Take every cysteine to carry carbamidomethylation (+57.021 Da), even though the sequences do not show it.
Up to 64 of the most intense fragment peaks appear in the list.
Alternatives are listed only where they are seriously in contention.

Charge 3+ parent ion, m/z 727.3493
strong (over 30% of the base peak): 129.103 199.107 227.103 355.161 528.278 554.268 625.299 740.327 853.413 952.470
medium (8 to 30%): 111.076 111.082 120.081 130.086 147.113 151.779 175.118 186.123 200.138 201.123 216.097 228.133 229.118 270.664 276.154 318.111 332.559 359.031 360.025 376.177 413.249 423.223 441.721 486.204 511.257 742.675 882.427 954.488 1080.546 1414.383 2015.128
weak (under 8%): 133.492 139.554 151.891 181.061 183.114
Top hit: [+43.0058]-SPFRYYDQKVLDAMFEK
Confidence in the match: 90%
Elemental formula: C100H146N24O29S
Error: -6.8 ppm
Intensity explained: 50%
Bonds covered: 8 of 16
Measured neutral mass: 2179.026 Da
Peaks accounted for:
y7	853.413
y5	625.299
y6	740.327
y8	952.470
y1-H2O	129.103
y4	554.268
y3	423.223
y2	276.154
imm F	120.081
y1-NH3	130.086
internal LD	229.118
internal DAM	318.111
y1	147.113
internal LD-CO	201.123

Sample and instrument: The sample was sourced from Homo sapiens. Fragmentation = HCD.